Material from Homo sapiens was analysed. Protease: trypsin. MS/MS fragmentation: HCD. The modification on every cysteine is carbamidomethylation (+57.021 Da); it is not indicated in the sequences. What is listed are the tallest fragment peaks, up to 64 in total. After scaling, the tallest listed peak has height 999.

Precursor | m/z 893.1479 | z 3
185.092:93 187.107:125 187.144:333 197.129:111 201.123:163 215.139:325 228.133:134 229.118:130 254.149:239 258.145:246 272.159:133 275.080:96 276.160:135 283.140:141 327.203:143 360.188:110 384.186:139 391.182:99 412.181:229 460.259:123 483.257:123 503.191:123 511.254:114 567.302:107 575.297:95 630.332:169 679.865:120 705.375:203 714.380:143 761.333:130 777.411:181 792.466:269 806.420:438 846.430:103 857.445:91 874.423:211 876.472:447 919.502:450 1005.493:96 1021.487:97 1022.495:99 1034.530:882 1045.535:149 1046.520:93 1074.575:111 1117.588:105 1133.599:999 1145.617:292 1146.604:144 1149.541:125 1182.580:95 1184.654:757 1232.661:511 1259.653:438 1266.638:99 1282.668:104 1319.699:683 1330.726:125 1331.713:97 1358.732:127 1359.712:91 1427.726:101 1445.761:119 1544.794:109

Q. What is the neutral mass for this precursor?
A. Using (m/z − 1.00728) × 3, the mass is 2676.422 Da.

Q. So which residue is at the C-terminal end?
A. K (lysine).

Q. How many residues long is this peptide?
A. The peptide has 24 residues.

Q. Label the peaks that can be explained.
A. y9+ 1133.60, y8+ 1034.53, y11+ 1319.70, y10+ 1232.66, y7+ 919.50, b8+ 876.47, b12+ 1259.65, y6+ 806.42, a2+ 187.14, b2+ 215.14, b11+ 1145.62, y2-H2O+ 258.15, b3-H2O+ 254.15, y5+ 705.38, b7+ 777.41, b12++ 630.33, int. DL-CO 201.12, b14-H2O++ 714.38, int. PTAN 384.19, y2+ 276.16, b3+ 272.16, int. DL 229.12, b13+ 1358.73, int. VS 187.11, a13+ 1330.73, y7++ 460.26, int. PTANV 483.26, b13++ 679.87, b14+ 1445.76, b10+ 1074.58, b2-H2O+ 197.13, y9++ 567.30, y23++ 1282.67

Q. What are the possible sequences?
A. LTGMAFRVPTANVSVVDLTCRLEK
Match probability: 99%

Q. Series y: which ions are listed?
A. y2, y5, y6, y7, y8, y9, y10, y11 and y23.